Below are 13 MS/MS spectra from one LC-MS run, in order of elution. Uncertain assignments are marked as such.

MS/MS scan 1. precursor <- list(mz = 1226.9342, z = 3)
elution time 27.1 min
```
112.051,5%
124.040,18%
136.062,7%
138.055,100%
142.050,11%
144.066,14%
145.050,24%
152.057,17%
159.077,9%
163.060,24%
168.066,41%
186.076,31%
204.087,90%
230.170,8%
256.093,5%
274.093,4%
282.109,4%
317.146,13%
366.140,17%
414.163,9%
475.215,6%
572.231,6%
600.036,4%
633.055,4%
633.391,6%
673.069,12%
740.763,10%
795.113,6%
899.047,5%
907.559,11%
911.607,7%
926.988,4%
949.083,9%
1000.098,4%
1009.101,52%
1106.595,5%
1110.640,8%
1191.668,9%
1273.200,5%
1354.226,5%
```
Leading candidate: unknown

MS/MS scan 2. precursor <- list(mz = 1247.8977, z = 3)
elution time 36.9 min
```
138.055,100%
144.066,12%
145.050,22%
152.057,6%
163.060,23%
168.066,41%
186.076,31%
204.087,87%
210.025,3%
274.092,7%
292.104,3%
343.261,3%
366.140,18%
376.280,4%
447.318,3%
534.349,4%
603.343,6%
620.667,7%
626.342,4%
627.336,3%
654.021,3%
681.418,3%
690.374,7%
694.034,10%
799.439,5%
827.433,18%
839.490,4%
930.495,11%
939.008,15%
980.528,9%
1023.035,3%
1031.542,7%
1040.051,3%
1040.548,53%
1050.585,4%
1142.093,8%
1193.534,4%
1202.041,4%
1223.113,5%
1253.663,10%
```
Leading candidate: [+229.1629]-IMESHPNGTFSAK[+229.1629] plus an N-glycan near 1865 Da; its composition is open [0.90]
Peak annotations:
```
138.055,100% <HexNAc fragment oxonium>
144.066,12% <HexNAc fragment oxonium>
145.050,22% <?>
152.057,6% <?>
163.060,23% <?>
168.066,41% <HexNAc-2H2O oxonium>
186.076,31% <HexNAc-H2O oxonium>
204.087,87% <HexNAc oxonium>
210.025,3% <?>
274.092,7% <?>
292.104,3% <?>
343.261,3% <?>
366.140,18% <HexHexNAc oxonium>
376.280,4% <y1>
447.318,3% <y2>
534.349,4% <y3>
603.343,6% <b3>
620.667,7% <?>
626.342,4% <Y0+++>
627.336,3% <?>
654.021,3% <?>
681.418,3% <y4>
690.374,7% <b4>
694.034,10% <Y1+++>
799.439,5% <a5>
827.433,18% <b5>
839.490,4% <y6>
930.495,11% <?>
939.008,15% <Y0++>
980.528,9% <?>
1023.035,3% <?>
1031.542,7% <?>
1040.051,3% <?>
1040.548,53% <Y1++>
1050.585,4% <y8>
1142.093,8% <Y2++>
1193.534,4% <?>
1202.041,4% <?>
1223.113,5% <Y3++>
1253.663,10% <?>
```

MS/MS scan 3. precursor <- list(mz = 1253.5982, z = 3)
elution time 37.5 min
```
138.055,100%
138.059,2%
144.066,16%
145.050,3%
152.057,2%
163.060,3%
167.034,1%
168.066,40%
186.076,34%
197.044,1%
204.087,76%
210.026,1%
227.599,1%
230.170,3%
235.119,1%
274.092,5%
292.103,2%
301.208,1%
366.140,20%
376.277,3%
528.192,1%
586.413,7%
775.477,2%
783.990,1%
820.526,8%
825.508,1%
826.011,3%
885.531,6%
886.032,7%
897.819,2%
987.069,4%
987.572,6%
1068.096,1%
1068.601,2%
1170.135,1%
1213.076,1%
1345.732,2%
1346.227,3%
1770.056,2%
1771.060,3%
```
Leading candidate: [+229.1629]-ANHSGAVVLLK[+229.1629] with an N-glycan of about 2191 Da, composition not settled, taking the precursor as the M+1 isotope peak [0.90]
Peak annotations:
```
138.055,100% <HexNAc fragment oxonium>
138.059,2% <?>
144.066,16% <HexNAc fragment oxonium>
145.050,3% <?>
152.057,2% <?>
163.060,3% <?>
167.034,1% <?>
168.066,40% <HexNAc-2H2O oxonium>
186.076,34% <HexNAc-H2O oxonium>
197.044,1% <?>
204.087,76% <HexNAc oxonium>
210.026,1% <?>
227.599,1% <?>
230.170,3% <intact tag>
235.119,1% <?>
274.092,5% <?>
292.103,2% <?>
301.208,1% <b1>
366.140,20% <HexHexNAc oxonium>
376.277,3% <y1>
528.192,1% <Hex2HexNAc oxonium>
586.413,7% <?>
775.477,2% <?>
783.990,1% <Y0++>
820.526,8% <?>
825.508,1% <?>
826.011,3% <?>
885.531,6% <Y1++>
886.032,7% <Y1++ isotope>
897.819,2% <?>
987.069,4% <Y2++>
987.572,6% <Y2++ isotope>
1068.096,1% <Y3++>
1068.601,2% <Y3++ isotope>
1170.135,1% <?>
1213.076,1% <?>
1345.732,2% <?>
1346.227,3% <?>
1770.056,2% <Y1>
1771.060,3% <Y1 isotope>
```

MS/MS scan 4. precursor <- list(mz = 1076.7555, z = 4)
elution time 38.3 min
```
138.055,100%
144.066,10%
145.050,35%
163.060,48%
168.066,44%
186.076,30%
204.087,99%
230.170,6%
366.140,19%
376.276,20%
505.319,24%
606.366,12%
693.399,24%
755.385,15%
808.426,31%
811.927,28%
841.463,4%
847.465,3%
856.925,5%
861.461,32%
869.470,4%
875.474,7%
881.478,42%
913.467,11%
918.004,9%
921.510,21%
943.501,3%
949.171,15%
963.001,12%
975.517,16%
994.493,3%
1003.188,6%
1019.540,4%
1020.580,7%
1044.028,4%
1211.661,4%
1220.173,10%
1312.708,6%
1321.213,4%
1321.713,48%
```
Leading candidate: [+229.1629]-K[+229.1629]TN[+1864.6342]QSC[+57.0215]ELVIDSTEK[+229.1629] [0.90]
Modifications: a TMT 6/10/11-plex tag on the N-terminus, a TMT 6/10/11-plex tag on K1, an N-glycan of composition HexNAc2Hex9 on N3, carbamidomethylation on C6 and a TMT 6/10/11-plex tag on K15
Precursor error: +6.8 ppm
Peak annotations:
```
138.055,100% <HexNAc fragment oxonium>
144.066,10% <HexNAc fragment oxonium>
145.050,35% <?>
163.060,48% <?>
168.066,44% <HexNAc-2H2O oxonium>
186.076,30% <HexNAc-H2O oxonium>
204.087,99% <HexNAc oxonium>
230.170,6% <intact tag>
366.140,19% <HexHexNAc oxonium>
376.276,20% <y1>
505.319,24% <y2>
606.366,12% <y3>
693.399,24% <y4>
755.385,15% <y11++>
808.426,31% <y5>
811.927,28% <?>
841.463,4% <?>
847.465,3% <?>
856.925,5% <?>
861.461,32% <?>
869.470,4% <?>
875.474,7% <?>
881.478,42% <Y1+++>
913.467,11% <?>
918.004,9% <?>
921.510,21% <y6>
943.501,3% <?>
949.171,15% <Y2+++>
963.001,12% <?>
975.517,16% <?>
994.493,3% <?>
1003.188,6% <Y3+++>
1019.540,4% <?>
1020.580,7% <y7>
1044.028,4% <?>
1211.661,4% <?>
1220.173,10% <Y0++>
1312.708,6% <?>
1321.213,4% <?>
1321.713,48% <Y1++>
```

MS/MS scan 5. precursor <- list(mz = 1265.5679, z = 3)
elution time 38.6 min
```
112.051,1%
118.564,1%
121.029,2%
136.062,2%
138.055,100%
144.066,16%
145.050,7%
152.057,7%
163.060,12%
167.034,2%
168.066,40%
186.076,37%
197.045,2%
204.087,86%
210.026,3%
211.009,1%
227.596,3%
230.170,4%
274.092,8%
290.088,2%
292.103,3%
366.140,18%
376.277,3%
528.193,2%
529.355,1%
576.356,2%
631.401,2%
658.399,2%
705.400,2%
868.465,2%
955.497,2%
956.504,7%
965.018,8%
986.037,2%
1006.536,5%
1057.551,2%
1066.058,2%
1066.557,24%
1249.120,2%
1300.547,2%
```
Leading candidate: [+229.1629]-SVLENTTSYEEAK[+229.1629] plus an N-glycan near 1865 Da; its composition is open, taking the precursor as the M+1 isotope peak [0.90]
Peak annotations:
```
112.051,1% <?>
118.564,1% <?>
121.029,2% <?>
136.062,2% <?>
138.055,100% <HexNAc fragment oxonium>
144.066,16% <HexNAc fragment oxonium>
145.050,7% <?>
152.057,7% <?>
163.060,12% <?>
167.034,2% <?>
168.066,40% <HexNAc-2H2O oxonium>
186.076,37% <HexNAc-H2O oxonium>
197.045,2% <?>
204.087,86% <HexNAc oxonium>
210.026,3% <?>
211.009,1% <?>
227.596,3% <?>
230.170,4% <intact tag>
274.092,8% <?>
290.088,2% <?>
292.103,3% <?>
366.140,18% <HexHexNAc oxonium>
376.277,3% <y1>
528.193,2% <Hex2HexNAc oxonium>
529.355,1% <b3>
576.356,2% <y3>
631.401,2% <?>
658.399,2% <b4>
705.400,2% <y4>
868.465,2% <y5>
955.497,2% <y6>
956.504,7% <?>
965.018,8% <Y0++>
986.037,2% <?>
1006.536,5% <?>
1057.551,2% <?>
1066.058,2% <?>
1066.557,24% <Y1++>
1249.120,2% <Y3++>
1300.547,2% <?>
```

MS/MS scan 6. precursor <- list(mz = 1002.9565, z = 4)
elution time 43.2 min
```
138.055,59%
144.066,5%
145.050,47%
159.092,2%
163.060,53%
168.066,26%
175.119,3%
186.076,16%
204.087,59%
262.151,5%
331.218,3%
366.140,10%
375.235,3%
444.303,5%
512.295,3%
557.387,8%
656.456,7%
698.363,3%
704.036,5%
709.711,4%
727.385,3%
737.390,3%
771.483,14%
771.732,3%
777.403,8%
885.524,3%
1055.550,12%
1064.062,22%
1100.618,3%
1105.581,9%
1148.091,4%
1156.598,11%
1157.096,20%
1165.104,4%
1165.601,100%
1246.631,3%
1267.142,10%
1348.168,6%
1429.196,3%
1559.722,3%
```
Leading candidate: [+229.1629]-TILVDNNTWNNTHISR carrying about 1882 Da of N-glycan of unsettled composition [0.90]
Peak annotations:
```
138.055,59% <HexNAc fragment oxonium>
144.066,5% <HexNAc fragment oxonium>
145.050,47% <?>
159.092,2% <immonium W>
163.060,53% <?>
168.066,26% <HexNAc-2H2O oxonium>
175.119,3% <y1>
186.076,16% <HexNAc-H2O oxonium>
204.087,59% <HexNAc oxonium>
262.151,5% <y2>
331.218,3% <b1>
366.140,10% <HexHexNAc oxonium>
375.235,3% <y3>
444.303,5% <b2>
512.295,3% <y4>
557.387,8% <b3>
656.456,7% <b4>
698.363,3% <?>
704.036,5% <?>
709.711,4% <Y0+++>
727.385,3% <y6>
737.390,3% <?>
771.483,14% <b5>
771.732,3% <?>
777.403,8% <Y1+++>
885.524,3% <b6>
1055.550,12% <?>
1064.062,22% <Y0++>
1100.618,3% <b8>
1105.581,9% <?>
1148.091,4% <?>
1156.598,11% <?>
1157.096,20% <?>
1165.104,4% <?>
1165.601,100% <Y1++>
1246.631,3% <?>
1267.142,10% <Y2++>
1348.168,6% <Y3++>
1429.196,3% <Y4++>
1559.722,3% <?>
```

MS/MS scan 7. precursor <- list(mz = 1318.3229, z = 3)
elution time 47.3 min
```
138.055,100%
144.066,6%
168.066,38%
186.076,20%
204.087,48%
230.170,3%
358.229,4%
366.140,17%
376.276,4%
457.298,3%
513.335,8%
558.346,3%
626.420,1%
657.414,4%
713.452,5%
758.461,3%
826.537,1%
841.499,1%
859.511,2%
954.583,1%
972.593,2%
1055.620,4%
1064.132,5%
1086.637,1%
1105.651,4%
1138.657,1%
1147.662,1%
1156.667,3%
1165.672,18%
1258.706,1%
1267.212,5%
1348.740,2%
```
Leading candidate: [+229.1629]-QVTVTTLNTNISIHK[+229.1629] plus an N-glycan near 1826 Da; its composition is open [0.90]
Peak annotations:
```
138.055,100% <HexNAc fragment oxonium>
144.066,6% <HexNAc fragment oxonium>
168.066,38% <HexNAc-2H2O oxonium>
186.076,20% <HexNAc-H2O oxonium>
204.087,48% <HexNAc oxonium>
230.170,3% <intact tag>
358.229,4% <b1>
366.140,17% <HexHexNAc oxonium>
376.276,4% <y1>
457.298,3% <b2>
513.335,8% <y2>
558.346,3% <b3>
626.420,1% <y3>
657.414,4% <b4>
713.452,5% <y4>
758.461,3% <b5>
826.537,1% <y5>
841.499,1% <b6-H2O>
859.511,2% <b6>
954.583,1% <b7-H2O>
972.593,2% <b7>
1055.620,4% <?>
1064.132,5% <Y0++>
1086.637,1% <b8>
1105.651,4% <?>
1138.657,1% <?>
1147.662,1% <?>
1156.667,3% <?>
1165.672,18% <Y1++>
1258.706,1% <?>
1267.212,5% <Y2++>
1348.740,2% <?>
```

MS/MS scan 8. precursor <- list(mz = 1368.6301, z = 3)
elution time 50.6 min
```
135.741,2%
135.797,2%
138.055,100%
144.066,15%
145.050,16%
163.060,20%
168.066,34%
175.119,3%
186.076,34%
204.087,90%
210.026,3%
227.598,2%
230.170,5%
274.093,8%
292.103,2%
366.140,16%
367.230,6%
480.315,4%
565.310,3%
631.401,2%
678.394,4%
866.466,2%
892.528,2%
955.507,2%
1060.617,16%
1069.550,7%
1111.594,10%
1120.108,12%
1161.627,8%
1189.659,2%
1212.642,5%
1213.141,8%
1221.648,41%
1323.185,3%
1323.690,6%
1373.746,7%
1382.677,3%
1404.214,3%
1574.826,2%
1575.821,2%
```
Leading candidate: [+229.1629]-HLNASNPSEPATIIFTAAR carrying about 1865 Da of N-glycan of unsettled composition [0.90]
Peak annotations:
```
135.741,2% <?>
135.797,2% <?>
138.055,100% <HexNAc fragment oxonium>
144.066,15% <HexNAc fragment oxonium>
145.050,16% <?>
163.060,20% <?>
168.066,34% <HexNAc-2H2O oxonium>
175.119,3% <y1>
186.076,34% <HexNAc-H2O oxonium>
204.087,90% <HexNAc oxonium>
210.026,3% <?>
227.598,2% <?>
230.170,5% <intact tag>
274.093,8% <?>
292.103,2% <?>
366.140,16% <HexHexNAc oxonium>
367.230,6% <b1>
480.315,4% <b2>
565.310,3% <y5>
631.401,2% <?>
678.394,4% <y6>
866.466,2% <b6>
892.528,2% <y8>
955.507,2% <?>
1060.617,16% <y10>
1069.550,7% <?>
1111.594,10% <?>
1120.108,12% <Y0++>
1161.627,8% <?>
1189.659,2% <y11>
1212.642,5% <?>
1213.141,8% <?>
1221.648,41% <Y1++>
1323.185,3% <Y2++>
1323.690,6% <Y2++ isotope>
1373.746,7% <y13>
1382.677,3% <?>
1404.214,3% <Y3++>
1574.826,2% <y15>
1575.821,2% <y15 isotope>
```

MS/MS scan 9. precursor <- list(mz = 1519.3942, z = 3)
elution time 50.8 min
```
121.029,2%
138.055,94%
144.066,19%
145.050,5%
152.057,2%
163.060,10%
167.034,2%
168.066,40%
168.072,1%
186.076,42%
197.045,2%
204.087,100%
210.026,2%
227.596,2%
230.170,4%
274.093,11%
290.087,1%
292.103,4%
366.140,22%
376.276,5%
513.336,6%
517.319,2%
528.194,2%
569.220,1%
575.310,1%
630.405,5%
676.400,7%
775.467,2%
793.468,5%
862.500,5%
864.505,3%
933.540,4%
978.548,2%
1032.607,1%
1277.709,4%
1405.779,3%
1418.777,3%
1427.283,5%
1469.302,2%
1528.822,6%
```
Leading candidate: [+229.1629]-VSTLYANNGSVLQGSTVASVYHK[+229.1629] carrying about 1703 Da of N-glycan of unsettled composition [0.90]
Peak annotations:
```
121.029,2% <?>
138.055,94% <HexNAc fragment oxonium>
144.066,19% <HexNAc fragment oxonium>
145.050,5% <?>
152.057,2% <?>
163.060,10% <?>
167.034,2% <?>
168.066,40% <HexNAc-2H2O oxonium>
168.072,1% <?>
186.076,42% <HexNAc-H2O oxonium>
197.045,2% <?>
204.087,100% <HexNAc oxonium>
210.026,2% <?>
227.596,2% <?>
230.170,4% <intact tag>
274.093,11% <?>
290.087,1% <?>
292.103,4% <?>
366.140,22% <HexHexNAc oxonium>
376.276,5% <y1>
513.336,6% <y2>
517.319,2% <b3>
528.194,2% <Hex2HexNAc oxonium>
569.220,1% <?>
575.310,1% <?>
630.405,5% <b4>
676.400,7% <y3>
775.467,2% <y4>
793.468,5% <b5>
862.500,5% <y5>
864.505,3% <b6>
933.540,4% <y6>
978.548,2% <b7>
1032.607,1% <y7>
1277.709,4% <y10>
1405.779,3% <y11>
1418.777,3% <?>
1427.283,5% <Y0++>
1469.302,2% <?>
1528.822,6% <Y1++>
```

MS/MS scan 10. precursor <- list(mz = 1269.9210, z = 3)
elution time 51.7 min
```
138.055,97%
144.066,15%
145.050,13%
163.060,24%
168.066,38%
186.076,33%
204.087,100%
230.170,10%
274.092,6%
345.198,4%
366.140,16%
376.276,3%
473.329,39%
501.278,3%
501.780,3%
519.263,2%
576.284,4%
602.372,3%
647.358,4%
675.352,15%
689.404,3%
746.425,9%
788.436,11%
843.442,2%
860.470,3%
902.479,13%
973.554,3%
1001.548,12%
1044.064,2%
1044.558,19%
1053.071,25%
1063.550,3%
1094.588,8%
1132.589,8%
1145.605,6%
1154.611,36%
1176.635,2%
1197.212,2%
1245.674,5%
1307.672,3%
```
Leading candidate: [+229.1629]-DSSGVINVMLNGSEPK[+229.1629] with an N-glycan of about 1703 Da, composition not settled [0.90]
Peak annotations:
```
138.055,97% <HexNAc fragment oxonium>
144.066,15% <HexNAc fragment oxonium>
145.050,13% <?>
163.060,24% <?>
168.066,38% <HexNAc-2H2O oxonium>
186.076,33% <HexNAc-H2O oxonium>
204.087,100% <HexNAc oxonium>
230.170,10% <intact tag>
274.092,6% <?>
345.198,4% <b1>
366.140,16% <HexHexNAc oxonium>
376.276,3% <y1>
473.329,39% <y2>
501.278,3% <?>
501.780,3% <?>
519.263,2% <b3>
576.284,4% <b4>
602.372,3% <y3>
647.358,4% <a5>
675.352,15% <b5>
689.404,3% <y4>
746.425,9% <y5>
788.436,11% <b6>
843.442,2% <y6-NH3>
860.470,3% <y6>
902.479,13% <b7>
973.554,3% <y7>
1001.548,12% <b8>
1044.064,2% <?>
1044.558,19% <?>
1053.071,25% <Y0++>
1063.550,3% <?>
1094.588,8% <?>
1132.589,8% <b9>
1145.605,6% <?>
1154.611,36% <Y1++>
1176.635,2% <?>
1197.212,2% <?>
1245.674,5% <b10>
1307.672,3% <?>
```

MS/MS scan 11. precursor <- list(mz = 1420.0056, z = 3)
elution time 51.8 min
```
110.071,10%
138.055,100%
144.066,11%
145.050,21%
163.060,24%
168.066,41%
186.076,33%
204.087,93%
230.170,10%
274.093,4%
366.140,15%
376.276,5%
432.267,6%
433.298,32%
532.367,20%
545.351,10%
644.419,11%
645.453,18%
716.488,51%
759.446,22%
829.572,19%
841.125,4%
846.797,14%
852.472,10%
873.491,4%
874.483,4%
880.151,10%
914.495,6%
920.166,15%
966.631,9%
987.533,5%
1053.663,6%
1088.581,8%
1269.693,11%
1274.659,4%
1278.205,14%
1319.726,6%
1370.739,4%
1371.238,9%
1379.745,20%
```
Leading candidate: [+229.1629]-TTLVDNNTWNNSHIALVGK[+229.1629] and an N-glycan of composition HexNAc2Hex8 (+1702.581 Da), position not fixed by the fragments [0.90]
Peak annotations:
```
110.071,10% <immonium H>
138.055,100% <HexNAc fragment oxonium>
144.066,11% <HexNAc fragment oxonium>
145.050,21% <?>
163.060,24% <?>
168.066,41% <HexNAc-2H2O oxonium>
186.076,33% <HexNAc-H2O oxonium>
204.087,93% <HexNAc oxonium>
230.170,10% <intact tag>
274.093,4% <?>
366.140,15% <HexHexNAc oxonium>
376.276,5% <y1>
432.267,6% <b2>
433.298,32% <y2>
532.367,20% <y3>
545.351,10% <b3>
644.419,11% <b4>
645.453,18% <y4>
716.488,51% <y5>
759.446,22% <b5>
829.572,19% <y6>
841.125,4% <?>
846.797,14% <?>
852.472,10% <Y0+++>
873.491,4% <b6>
874.483,4% <?>
880.151,10% <?>
914.495,6% <?>
920.166,15% <Y1+++>
966.631,9% <y7>
987.533,5% <b7>
1053.663,6% <y8>
1088.581,8% <b8>
1269.693,11% <?>
1274.659,4% <b9>
1278.205,14% <Y0++>
1319.726,6% <?>
1370.739,4% <?>
1371.238,9% <?>
1379.745,20% <Y1++>
```

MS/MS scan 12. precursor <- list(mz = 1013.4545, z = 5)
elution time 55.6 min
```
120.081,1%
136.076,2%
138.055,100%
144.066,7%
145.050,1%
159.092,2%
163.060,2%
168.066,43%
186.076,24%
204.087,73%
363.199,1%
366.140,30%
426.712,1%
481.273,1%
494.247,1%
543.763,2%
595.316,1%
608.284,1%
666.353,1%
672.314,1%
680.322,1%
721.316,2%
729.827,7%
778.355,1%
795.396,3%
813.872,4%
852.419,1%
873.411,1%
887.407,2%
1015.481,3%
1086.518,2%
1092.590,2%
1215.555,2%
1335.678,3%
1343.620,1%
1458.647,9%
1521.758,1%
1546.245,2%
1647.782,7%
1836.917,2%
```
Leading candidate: [+229.1629]-NHNAEGYAEQDPAFWGADSLLVNTSR with an N-glycan of about 1972 Da, composition not settled [0.90]
Peak annotations:
```
120.081,1% <immonium F>
136.076,2% <immonium Y>
138.055,100% <HexNAc fragment oxonium>
144.066,7% <HexNAc fragment oxonium>
145.050,1% <?>
159.092,2% <immonium W>
163.060,2% <?>
168.066,43% <HexNAc-2H2O oxonium>
186.076,24% <HexNAc-H2O oxonium>
204.087,73% <HexNAc oxonium>
363.199,1% <y3>
366.140,30% <HexHexNAc oxonium>
426.712,1% <b6++>
481.273,1% <b2>
494.247,1% <?>
543.763,2% <b8++>
595.316,1% <b3>
608.284,1% <b9++>
666.353,1% <b4>
672.314,1% <b10++>
680.322,1% <?>
721.316,2% <b11-NH3++>
729.827,7% <b11++>
778.355,1% <b12++>
795.396,3% <b5>
813.872,4% <b13++>
852.419,1% <b6>
873.411,1% <?>
887.407,2% <b14++>
1015.481,3% <b7>
1086.518,2% <b8>
1092.590,2% <?>
1215.555,2% <b9>
1335.678,3% <?>
1343.620,1% <b10>
1458.647,9% <b11>
1521.758,1% <?>
1546.245,2% <Y0++>
1647.782,7% <Y1++>
1836.917,2% <?>
```

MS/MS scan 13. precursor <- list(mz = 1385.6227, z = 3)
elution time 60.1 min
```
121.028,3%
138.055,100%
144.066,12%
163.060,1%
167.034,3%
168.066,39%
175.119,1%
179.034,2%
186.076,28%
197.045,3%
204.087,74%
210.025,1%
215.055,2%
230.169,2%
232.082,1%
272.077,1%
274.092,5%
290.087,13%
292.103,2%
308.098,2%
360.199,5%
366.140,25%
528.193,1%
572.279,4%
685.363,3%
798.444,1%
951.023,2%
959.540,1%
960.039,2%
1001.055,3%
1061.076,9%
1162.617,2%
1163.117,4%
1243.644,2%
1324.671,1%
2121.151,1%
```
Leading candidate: [+229.1629]-YTGNASALLILPDQGR, glycosylated (about 2237 Da of glycan, composition uncertain) [0.90]
Peak annotations:
```
121.028,3% <?>
138.055,100% <HexNAc fragment oxonium>
144.066,12% <HexNAc fragment oxonium>
163.060,1% <?>
167.034,3% <?>
168.066,39% <HexNAc-2H2O oxonium>
175.119,1% <y1>
179.034,2% <?>
186.076,28% <HexNAc-H2O oxonium>
197.045,3% <?>
204.087,74% <HexNAc oxonium>
210.025,1% <?>
215.055,2% <?>
230.169,2% <intact tag>
232.082,1% <?>
272.077,1% <?>
274.092,5% <?>
290.087,13% <NeuGc-H2O oxonium>
292.103,2% <?>
308.098,2% <NeuGc oxonium>
360.199,5% <y3>
366.140,25% <HexHexNAc oxonium>
528.193,1% <Hex2HexNAc oxonium>
572.279,4% <y5>
685.363,3% <y6>
798.444,1% <y7>
951.023,2% <?>
959.540,1% <Y0++>
960.039,2% <Y0++ isotope>
1001.055,3% <?>
1061.076,9% <Y1++>
1162.617,2% <Y2++>
1163.117,4% <Y2++ isotope>
1243.644,2% <Y3++>
1324.671,1% <Y4++>
2121.151,1% <Y1>
```

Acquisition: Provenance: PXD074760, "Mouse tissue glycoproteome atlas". Species sampled: Mus musculus. This study builds a tissue-resolved N-glycoproteome and proteome atlas of adult male and female C57BL/6N mice across 19 tissues to find sex-linked glycosylation differences. For each tissue, digests from five male and five female mice plus a pooled reference were TMT11plex-labelled, then analysed as HILIC-enriched glycopeptide and unenriched peptide fractions. Sample details: strain: C57BL/6N; material: small intestine; extract: glycopeptide enriched (ZIC-HILIC); sex: 5 male and 5 female mice plus pooled reference in one TMT set. Protein cleavage by trypsin. MS2 spectra: HCD, acquired on Orbitrap Exploris 240.